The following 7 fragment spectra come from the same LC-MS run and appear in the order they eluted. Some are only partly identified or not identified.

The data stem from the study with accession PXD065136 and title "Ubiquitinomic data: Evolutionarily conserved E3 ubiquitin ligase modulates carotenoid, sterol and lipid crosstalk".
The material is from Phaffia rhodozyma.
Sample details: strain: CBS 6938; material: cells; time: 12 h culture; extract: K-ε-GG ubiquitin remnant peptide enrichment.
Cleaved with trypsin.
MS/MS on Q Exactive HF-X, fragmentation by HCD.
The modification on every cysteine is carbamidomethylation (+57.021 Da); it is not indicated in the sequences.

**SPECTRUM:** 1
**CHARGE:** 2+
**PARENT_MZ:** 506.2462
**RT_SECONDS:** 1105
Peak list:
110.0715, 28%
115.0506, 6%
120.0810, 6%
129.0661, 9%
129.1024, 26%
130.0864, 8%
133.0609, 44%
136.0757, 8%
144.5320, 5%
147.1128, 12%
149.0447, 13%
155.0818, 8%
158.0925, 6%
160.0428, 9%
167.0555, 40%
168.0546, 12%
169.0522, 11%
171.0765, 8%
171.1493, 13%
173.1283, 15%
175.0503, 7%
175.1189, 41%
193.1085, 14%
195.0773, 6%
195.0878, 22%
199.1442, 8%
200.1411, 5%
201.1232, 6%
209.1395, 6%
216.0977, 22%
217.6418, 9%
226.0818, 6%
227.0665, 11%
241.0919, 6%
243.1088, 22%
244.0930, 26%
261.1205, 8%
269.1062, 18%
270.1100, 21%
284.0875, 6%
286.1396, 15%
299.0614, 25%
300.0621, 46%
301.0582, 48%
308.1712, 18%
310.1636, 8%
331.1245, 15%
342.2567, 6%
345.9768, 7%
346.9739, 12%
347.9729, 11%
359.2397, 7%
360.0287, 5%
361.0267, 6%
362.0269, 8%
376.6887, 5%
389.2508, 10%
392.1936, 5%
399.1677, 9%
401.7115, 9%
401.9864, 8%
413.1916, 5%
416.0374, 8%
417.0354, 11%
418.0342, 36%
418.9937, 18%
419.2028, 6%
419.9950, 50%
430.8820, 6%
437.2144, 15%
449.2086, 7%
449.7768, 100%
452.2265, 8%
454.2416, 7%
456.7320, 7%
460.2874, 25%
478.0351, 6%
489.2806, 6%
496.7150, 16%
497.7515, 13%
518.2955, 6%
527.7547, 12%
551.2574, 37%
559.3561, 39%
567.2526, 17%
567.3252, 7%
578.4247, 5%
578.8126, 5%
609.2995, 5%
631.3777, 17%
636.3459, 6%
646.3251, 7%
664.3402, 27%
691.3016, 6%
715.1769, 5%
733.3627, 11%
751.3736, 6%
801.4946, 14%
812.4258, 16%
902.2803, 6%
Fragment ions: no assignments
Candidates, best first: not identified

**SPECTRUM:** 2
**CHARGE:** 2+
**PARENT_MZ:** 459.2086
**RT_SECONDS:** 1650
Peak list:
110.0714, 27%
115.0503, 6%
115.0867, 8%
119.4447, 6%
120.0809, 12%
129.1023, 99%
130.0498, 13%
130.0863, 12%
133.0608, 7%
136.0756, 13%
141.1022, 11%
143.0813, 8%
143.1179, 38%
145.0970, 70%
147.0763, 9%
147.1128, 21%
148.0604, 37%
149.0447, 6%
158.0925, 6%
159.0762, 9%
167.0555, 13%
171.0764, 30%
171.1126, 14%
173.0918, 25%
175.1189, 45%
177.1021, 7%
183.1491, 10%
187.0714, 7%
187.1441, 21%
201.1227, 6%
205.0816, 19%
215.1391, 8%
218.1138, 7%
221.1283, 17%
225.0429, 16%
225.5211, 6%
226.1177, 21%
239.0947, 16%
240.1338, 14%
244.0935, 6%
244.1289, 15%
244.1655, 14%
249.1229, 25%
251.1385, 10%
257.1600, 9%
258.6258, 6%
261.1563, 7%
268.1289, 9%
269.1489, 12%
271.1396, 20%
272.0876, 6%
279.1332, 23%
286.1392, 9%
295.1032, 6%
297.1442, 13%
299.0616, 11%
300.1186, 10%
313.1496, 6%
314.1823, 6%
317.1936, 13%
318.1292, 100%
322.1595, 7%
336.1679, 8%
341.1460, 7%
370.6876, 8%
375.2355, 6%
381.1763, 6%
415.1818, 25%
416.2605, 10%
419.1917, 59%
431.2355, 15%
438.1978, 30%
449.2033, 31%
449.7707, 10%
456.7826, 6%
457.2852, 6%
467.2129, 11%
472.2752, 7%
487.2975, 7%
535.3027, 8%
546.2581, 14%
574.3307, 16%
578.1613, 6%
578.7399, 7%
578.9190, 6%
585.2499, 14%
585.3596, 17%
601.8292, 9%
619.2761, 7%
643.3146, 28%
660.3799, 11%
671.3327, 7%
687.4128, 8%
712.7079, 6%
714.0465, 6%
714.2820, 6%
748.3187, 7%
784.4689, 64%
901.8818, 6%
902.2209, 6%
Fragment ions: no assignments
Candidates, best first: unidentified
Several fragments fit a peptide of similar m/z: TASSDKPLSAVAAR (3+, m/z 458.58): b2 at 173.0918, y1 at 175.1189, y3 at 317.1936, y4 at 416.2605, y5 at 487.2975, y6 at 574.3307, y7 at 687.4128, y8 at 784.4689

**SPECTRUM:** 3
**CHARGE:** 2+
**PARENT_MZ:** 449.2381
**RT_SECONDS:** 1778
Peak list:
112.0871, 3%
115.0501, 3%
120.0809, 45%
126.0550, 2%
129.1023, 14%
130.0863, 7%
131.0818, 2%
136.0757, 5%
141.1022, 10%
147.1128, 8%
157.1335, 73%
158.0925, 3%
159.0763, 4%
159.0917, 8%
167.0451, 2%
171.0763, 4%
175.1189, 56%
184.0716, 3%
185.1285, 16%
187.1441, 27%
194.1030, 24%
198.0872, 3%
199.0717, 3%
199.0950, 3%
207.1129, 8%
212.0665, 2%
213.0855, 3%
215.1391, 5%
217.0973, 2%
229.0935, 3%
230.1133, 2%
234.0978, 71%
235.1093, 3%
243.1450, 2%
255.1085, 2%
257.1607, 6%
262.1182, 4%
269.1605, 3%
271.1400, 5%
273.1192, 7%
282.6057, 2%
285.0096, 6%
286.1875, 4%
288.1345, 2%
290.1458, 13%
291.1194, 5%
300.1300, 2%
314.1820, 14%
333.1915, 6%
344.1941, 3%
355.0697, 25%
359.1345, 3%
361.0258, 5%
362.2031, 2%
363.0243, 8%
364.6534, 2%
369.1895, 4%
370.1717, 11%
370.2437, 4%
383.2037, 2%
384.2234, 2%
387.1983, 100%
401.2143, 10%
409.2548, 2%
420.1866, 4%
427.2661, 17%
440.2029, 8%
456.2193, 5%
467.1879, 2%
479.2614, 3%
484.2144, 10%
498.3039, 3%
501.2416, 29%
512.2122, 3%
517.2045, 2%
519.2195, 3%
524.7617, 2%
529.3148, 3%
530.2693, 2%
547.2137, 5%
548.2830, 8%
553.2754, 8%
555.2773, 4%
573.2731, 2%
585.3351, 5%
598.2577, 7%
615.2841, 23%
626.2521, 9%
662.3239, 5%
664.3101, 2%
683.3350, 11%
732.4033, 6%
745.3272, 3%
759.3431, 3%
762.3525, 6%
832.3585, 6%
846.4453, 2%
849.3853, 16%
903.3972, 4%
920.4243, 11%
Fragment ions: no assignments
Candidates, best first: no confident match

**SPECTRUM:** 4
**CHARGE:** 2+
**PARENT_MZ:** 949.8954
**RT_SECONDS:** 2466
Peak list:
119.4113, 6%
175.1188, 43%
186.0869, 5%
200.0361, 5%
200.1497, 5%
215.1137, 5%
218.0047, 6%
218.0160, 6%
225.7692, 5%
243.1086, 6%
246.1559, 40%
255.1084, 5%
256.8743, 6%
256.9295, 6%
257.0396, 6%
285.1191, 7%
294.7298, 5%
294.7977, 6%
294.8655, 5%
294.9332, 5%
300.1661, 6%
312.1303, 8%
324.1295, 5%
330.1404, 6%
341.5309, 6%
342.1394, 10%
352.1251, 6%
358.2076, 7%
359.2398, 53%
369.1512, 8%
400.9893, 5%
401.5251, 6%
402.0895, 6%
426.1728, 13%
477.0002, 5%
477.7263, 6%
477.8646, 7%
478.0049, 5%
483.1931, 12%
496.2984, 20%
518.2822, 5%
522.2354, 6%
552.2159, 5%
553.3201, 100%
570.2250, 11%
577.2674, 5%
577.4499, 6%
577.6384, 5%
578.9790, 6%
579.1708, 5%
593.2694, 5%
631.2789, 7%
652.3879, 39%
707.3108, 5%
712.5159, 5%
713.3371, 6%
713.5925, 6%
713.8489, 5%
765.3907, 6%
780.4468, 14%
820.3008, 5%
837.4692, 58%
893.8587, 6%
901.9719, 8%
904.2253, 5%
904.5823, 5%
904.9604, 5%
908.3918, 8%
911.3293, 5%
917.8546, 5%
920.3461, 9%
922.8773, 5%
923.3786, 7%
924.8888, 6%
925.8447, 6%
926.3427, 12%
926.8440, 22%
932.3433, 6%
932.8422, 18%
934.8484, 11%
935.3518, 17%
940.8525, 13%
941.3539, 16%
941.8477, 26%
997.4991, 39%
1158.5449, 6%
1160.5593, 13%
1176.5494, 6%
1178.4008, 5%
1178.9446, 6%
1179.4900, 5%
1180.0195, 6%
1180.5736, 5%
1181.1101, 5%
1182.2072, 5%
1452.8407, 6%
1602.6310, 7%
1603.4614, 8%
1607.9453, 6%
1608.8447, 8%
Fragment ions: no assignments
Candidates, best first: not identified

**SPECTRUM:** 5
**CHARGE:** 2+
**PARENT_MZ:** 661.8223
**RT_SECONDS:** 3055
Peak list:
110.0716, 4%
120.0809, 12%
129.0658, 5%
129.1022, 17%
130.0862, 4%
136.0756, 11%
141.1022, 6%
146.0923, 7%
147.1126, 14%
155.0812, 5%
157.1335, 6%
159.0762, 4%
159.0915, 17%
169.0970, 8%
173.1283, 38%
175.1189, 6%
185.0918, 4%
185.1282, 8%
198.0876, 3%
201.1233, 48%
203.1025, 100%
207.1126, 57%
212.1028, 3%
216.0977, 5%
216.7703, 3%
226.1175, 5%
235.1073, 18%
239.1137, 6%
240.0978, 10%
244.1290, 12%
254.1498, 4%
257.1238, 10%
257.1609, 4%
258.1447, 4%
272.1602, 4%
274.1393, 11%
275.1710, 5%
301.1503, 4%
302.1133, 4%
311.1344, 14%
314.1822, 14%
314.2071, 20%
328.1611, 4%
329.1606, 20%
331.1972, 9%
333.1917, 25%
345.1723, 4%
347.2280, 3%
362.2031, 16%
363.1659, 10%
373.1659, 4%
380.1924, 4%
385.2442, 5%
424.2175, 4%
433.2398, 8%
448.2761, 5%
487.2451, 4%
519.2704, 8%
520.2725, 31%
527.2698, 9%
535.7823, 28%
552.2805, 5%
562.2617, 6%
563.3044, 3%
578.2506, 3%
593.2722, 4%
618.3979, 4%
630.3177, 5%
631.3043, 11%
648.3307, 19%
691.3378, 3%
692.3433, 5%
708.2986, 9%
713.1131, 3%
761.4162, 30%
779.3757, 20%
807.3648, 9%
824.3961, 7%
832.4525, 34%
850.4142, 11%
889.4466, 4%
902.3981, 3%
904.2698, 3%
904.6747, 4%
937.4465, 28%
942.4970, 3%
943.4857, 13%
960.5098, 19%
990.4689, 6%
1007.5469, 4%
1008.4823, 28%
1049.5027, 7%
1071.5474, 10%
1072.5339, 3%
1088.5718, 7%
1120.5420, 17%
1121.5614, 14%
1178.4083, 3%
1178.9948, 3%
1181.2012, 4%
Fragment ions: no assignments
Candidates, best first: no peptide assigned
Several fragments fit a peptide of similar m/z: SLLASASEDTTVK (2+, m/z 661.35): y1 at 147.1126, b2 at 201.1233, b3 at 314.2071, y3 at 347.2280, b4 at 385.2442, y4 at 448.2761, y5 at 563.3044, y6 at 692.3433, y7 at 779.3757, y8 at 850.4142, y9 at 937.4465, y10 at 1008.4823, y11 at 1121.5614

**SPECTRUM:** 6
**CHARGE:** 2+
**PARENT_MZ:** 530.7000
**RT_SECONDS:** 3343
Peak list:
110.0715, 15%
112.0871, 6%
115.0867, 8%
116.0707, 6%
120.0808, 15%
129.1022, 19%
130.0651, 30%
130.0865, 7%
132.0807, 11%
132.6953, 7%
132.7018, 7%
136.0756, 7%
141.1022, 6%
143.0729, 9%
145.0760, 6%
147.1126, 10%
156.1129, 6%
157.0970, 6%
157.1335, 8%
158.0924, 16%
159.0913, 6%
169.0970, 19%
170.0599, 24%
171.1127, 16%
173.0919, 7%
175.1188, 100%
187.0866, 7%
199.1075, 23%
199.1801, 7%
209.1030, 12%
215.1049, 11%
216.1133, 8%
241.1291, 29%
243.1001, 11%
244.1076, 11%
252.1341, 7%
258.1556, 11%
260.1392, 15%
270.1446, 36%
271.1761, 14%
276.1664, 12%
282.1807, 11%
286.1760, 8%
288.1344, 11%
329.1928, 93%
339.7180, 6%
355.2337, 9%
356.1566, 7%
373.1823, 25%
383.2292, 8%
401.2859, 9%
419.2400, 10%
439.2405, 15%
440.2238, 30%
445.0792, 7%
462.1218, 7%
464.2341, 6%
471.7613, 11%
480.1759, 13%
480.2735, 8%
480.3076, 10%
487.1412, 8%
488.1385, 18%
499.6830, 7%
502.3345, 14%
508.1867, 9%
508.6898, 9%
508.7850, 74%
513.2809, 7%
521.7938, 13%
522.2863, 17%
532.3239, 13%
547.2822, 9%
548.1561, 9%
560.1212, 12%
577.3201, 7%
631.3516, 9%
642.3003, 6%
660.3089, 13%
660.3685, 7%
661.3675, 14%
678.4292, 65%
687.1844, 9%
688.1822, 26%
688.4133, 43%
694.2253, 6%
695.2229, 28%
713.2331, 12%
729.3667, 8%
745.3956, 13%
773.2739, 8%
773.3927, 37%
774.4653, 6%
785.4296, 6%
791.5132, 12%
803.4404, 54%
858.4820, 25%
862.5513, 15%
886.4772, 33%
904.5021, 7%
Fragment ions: no assignments
Candidates, best first: unassigned
Several fragments fit a peptide of similar m/z: TRDWTLLR (2+, m/z 530.80): y1 at 175.1188, b2 at 258.1556, b3 at 373.1823, y3 at 401.2859, y4 at 502.3345, b5 at 660.3089, y5 at 688.4133, b6 at 773.3927, y6 at 803.4404, b7 at 886.4772

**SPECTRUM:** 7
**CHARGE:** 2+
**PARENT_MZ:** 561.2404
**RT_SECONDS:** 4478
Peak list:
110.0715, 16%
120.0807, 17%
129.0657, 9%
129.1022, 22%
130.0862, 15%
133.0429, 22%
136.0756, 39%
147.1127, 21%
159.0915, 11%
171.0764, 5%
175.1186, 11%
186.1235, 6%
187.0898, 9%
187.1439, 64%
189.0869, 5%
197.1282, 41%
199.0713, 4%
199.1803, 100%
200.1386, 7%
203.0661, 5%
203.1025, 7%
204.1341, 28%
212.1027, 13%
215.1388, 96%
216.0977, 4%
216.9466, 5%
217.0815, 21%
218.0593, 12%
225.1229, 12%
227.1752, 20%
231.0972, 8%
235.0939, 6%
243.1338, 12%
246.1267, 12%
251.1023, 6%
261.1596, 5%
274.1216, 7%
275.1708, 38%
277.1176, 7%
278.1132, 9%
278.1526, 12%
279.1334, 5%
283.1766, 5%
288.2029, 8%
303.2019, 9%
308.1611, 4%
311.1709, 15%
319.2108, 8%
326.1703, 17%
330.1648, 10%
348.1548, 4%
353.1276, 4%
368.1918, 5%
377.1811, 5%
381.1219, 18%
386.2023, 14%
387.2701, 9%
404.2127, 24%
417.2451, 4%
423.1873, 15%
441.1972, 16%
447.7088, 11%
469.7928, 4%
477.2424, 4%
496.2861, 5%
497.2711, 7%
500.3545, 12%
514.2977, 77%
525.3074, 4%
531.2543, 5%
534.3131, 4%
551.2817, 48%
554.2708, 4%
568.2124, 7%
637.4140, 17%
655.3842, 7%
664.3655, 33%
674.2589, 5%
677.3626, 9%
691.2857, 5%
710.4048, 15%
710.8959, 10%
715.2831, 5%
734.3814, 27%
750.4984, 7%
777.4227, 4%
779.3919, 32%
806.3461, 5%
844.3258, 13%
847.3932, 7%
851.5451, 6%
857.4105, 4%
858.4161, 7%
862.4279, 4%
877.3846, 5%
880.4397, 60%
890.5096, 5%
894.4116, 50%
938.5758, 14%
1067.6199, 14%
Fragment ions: no assignments
Candidates, best first: none found
Several fragments fit a peptide of similar m/z: EITDLFEAGK (2+, m/z 561.79): y1 at 147.1127, y2 at 204.1341, b2 at 243.1338, y3 at 275.1708, y4 at 404.2127, y5 at 551.2817, y6 at 664.3655, y7 at 779.3919, y8 at 880.4397